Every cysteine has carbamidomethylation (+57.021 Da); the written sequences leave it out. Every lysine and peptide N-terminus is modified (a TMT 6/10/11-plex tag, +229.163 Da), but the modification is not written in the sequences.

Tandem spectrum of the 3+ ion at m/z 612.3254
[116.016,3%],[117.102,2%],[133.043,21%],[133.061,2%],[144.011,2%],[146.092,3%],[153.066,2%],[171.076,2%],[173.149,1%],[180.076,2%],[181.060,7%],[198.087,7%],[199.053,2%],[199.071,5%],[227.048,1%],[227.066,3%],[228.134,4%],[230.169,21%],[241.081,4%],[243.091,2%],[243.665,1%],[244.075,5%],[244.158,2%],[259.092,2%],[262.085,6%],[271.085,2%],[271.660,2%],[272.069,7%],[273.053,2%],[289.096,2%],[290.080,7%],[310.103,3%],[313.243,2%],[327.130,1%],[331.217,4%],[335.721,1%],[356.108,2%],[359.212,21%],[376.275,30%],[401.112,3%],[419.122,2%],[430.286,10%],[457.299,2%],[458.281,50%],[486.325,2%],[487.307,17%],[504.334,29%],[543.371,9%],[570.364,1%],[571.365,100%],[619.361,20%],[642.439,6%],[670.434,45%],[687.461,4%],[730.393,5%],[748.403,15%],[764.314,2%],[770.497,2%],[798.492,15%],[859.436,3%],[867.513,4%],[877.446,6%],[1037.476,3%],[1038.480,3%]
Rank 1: EVLVQCEEDQK [99%]
Modified residues: only the fixed ones
Share of listed intensity explained: 85%
Bond coverage: 10 of 10
Species: Drosophila melanogaster
Measured neutral mass: 1833.954 Da
Peaks accounted for:
[116.016,3%] unassigned,[117.102,2%] unassigned,[133.043,21%] immonium C(cam),[133.061,2%] unassigned,[144.011,2%] unassigned,[146.092,3%] unassigned,[153.066,2%] unassigned,[171.076,2%] unassigned,[173.149,1%] unassigned,[180.076,2%] unassigned,[181.060,7%] unassigned,[198.087,7%] unassigned,[199.053,2%] unassigned,[199.071,5%] unassigned,[227.048,1%] unassigned,[227.066,3%] unassigned,[228.134,4%] int. VQ,[230.169,21%] cleaved tag,[241.081,4%] int. EE-H2O,[243.091,2%] unassigned,[243.665,1%] unassigned,[244.075,5%] unassigned,[244.158,2%] y2-NH3++,[259.092,2%] int. EE,[262.085,6%] int. CE-CO,[271.085,2%] unassigned,[271.660,2%] unassigned,[272.069,7%] int. CE-H2O,[273.053,2%] unassigned,[289.096,2%] int. QC,[290.080,7%] int. CE,[310.103,3%] unassigned,[313.243,2%] unassigned,[327.130,1%] unassigned,[331.217,4%] a1,[335.721,1%] unassigned,[356.108,2%] unassigned,[359.212,21%] b1,[376.275,30%] y1,[401.112,3%] int. CEE-H2O,[419.122,2%] int. CEE,[430.286,10%] a2,[457.299,2%] unassigned,[458.281,50%] b2,[486.325,2%] y2-H2O,[487.307,17%] y2-NH3,[504.334,29%] y2,[543.371,9%] a3,[570.364,1%] unassigned,[571.365,100%] b3,[619.361,20%] y3,[642.439,6%] a4,[670.434,45%] b4,[687.461,4%] unassigned,[730.393,5%] y4-H2O,[748.403,15%] y4,[764.314,2%] unassigned,[770.497,2%] a5,[798.492,15%] b5,[859.436,3%] y5-H2O,[867.513,4%] unassigned,[877.446,6%] y5,[1037.476,3%] y6,[1038.480,3%] y6 isotope

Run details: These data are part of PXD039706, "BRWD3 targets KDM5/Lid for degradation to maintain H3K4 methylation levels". Sample from Drosophila melanogaster. Sample conditions: material: embryos; time: 18-24 h after egg laying; extract: anti-HA immunoprecipitation; mixed conditions: BRWD3-HA IP and Oregon-R control IP, 3 replicates each. Digest: trypsin. Spectra were recorded on Orbitrap Fusion using HCD fragmentation.